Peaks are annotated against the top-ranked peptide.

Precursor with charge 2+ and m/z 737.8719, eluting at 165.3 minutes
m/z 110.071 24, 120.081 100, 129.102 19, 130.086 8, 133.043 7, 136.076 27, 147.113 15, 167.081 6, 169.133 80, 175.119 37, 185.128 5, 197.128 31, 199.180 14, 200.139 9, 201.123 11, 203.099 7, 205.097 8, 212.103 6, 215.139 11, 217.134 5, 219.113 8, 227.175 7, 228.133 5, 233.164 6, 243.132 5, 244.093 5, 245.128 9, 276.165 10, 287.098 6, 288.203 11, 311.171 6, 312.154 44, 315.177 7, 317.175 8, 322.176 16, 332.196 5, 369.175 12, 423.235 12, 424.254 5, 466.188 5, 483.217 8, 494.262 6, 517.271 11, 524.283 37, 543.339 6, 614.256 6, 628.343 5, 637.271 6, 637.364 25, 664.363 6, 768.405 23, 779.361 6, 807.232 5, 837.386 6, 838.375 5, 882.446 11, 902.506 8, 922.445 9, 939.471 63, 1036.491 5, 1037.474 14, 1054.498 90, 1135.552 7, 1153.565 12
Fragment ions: 175.119 y(1) +R; 276.165 y(2) +T; 423.235 y(3) +F; 524.283 y(4) +T; 637.364 y(5) +I; 768.405 y(6) +M; 882.446 y(7) +N; 939.471 y(8) +G; 1054.498 y(9) +D; 1153.565 y(10) +V; 322.176 b(3) +[-17.0265]-QLP; 838.375 b(8); 922.445 y(8)-NH3; 1036.491 y(9)-H2O; 1037.474 y(9)-NH3; 1135.552 y(10)-H2O; 197.128 a(2); 215.139 internal IT; 287.098 internal DGN; 312.154 internal PVD; 369.175 internal PVDG; 483.217 internal PVDGN; 614.256 internal PVDGNM; 120.081 immonium F
Candidates:
1. [-17.0265]-QLPVDGNMITFTR (confidence 99%)
Mods: cyclisation to pyroglutamate on the N-terminus | Elemental formula: C65H103N17O20S | Theoretical neutral mass: 1473.7286 Da | Error: +0.4 ppm | Matched intensity: 59% | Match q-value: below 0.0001 | Residues whose order the peaks leave open: Q1-P3

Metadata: Sample species: Schistosoma mansoni. Proteins were digested with trypsin.